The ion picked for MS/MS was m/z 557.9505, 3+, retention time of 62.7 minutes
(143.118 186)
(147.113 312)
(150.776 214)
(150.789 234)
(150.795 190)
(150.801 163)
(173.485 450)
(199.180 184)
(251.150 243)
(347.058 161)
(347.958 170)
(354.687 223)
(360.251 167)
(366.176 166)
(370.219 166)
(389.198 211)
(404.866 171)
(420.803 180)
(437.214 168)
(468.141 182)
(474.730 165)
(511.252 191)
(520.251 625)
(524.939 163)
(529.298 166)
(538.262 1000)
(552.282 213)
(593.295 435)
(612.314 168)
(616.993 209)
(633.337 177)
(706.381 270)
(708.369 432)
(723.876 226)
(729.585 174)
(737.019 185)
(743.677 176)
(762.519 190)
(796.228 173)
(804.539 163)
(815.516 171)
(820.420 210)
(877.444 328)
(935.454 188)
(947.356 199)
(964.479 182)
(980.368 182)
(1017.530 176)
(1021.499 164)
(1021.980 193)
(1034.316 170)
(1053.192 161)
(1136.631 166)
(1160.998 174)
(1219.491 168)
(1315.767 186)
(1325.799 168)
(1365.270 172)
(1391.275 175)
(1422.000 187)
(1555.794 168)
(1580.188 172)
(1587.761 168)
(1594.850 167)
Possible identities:
#1 HIDATLGSGNIM[+15.9949]EAVK | very high
Elemental formula: C70H118N20O25S | Calculated mass: 1670.8298 Da | Bond coverage: 11 of 15 | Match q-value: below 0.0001 | From protein: Uncharacterized protein (CHLRE_02g107850v5, A8I3T3) | Residues: 31-46 | Organism: Chlamydomonas reinhardtii | Order taken from the database: H1-I2, M12-V15
Explained peaks:
  147.11 y1
  251.15 b2
  354.69 b7²⁺
  366.18 b3
  389.20 b8-H2O²⁺
  437.21 b4
  474.73 b10-H2O²⁺
  511.25 y10²⁺
  520.25 b5-H2O
  529.30 y5-CH4SO
  538.26 b5
  593.30 y5
  633.34 b6-H2O
  706.38 y6
  708.37 b7
  820.42 y7
  877.44 y8
  964.48 y9
  1021.50 y10

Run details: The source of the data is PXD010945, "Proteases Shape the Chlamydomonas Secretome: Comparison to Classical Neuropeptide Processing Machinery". Sample source (organism): Chlamydomonas reinhardtii. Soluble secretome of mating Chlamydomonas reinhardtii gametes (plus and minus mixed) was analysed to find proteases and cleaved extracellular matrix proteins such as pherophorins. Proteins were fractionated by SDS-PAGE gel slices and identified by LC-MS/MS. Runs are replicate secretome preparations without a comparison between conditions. Recorded for this sample: material: soluble secretome of mating gametes; extract: SDS-PAGE gel slice, tryptic digest. The digesting enzyme was trypsin. Instrument used: Orbitrap Fusion.